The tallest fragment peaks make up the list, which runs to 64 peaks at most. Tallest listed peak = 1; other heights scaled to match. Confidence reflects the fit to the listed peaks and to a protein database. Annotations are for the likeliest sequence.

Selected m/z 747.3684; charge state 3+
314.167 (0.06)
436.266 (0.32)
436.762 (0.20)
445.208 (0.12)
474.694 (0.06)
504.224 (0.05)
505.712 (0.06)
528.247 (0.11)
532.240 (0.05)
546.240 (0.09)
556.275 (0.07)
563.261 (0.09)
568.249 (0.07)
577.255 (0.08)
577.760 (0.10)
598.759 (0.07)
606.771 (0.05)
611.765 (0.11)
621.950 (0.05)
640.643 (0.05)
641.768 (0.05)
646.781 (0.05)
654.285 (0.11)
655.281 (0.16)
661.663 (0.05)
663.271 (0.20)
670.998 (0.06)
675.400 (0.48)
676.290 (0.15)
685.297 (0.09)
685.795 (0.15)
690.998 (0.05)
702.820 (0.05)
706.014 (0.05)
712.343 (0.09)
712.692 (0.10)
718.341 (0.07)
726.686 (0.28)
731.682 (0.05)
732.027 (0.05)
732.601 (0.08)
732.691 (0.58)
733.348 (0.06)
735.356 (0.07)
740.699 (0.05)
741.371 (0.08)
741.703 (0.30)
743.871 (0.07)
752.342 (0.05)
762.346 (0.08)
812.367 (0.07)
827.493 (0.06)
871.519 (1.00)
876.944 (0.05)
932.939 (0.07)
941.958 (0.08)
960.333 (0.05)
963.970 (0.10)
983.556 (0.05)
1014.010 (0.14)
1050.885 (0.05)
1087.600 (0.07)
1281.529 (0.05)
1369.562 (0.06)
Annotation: {"314.167": "b3", "436.266": "y9++", "445.208": "b4", "528.247": "b5-H2O", "556.275": "y11++", "675.400": "y7", "741.371": "precursor-H2O+++", "741.703": "precursor-NH3+++", "871.519": "y9", "963.970": "y19++", "1369.562": "b13"}
Likeliest peptide: DVVMTQTPASVSEPVGGTVTIK with an aluminium ion in place of three protons (+23.958 Da) (unlocalised), possible, 40%

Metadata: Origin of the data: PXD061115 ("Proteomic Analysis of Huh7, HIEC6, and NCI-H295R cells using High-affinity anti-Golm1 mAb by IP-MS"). The sample material stems from Homo sapiens. Cleavage enzyme: trypsin. The instrument used was Bruker Daltonics timsTOF series.